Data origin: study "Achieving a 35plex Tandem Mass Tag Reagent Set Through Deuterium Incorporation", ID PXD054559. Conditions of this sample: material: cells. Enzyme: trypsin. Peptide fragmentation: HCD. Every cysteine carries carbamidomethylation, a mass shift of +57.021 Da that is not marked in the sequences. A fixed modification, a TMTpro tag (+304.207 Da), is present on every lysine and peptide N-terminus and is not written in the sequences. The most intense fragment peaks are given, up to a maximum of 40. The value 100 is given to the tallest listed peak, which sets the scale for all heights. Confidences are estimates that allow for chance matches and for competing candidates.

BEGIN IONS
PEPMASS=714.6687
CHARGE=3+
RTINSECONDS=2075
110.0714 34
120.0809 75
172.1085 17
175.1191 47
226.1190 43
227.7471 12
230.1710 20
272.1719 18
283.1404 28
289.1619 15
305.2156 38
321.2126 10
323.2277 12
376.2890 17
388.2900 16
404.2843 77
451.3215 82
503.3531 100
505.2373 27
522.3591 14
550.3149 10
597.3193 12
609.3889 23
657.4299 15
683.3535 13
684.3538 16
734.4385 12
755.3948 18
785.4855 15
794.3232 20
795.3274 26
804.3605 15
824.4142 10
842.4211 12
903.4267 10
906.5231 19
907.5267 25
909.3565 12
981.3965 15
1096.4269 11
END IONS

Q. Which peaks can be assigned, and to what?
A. imm(F) 120.0809 | y1 175.1191 | PGQ internal 283.1404 | y2 289.1619 | tag ion 305.2156 | a1 376.2890 | b1 404.2843 | b2 503.3531 | y4 505.2373 | b4 657.4299 | b5 785.4855 | y7 794.3232 | y8 909.3565

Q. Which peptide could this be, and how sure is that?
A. {"VVPGQFDDADSSDSENR": "99%"}

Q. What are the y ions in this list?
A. y1, y2, y4, y7 and y8.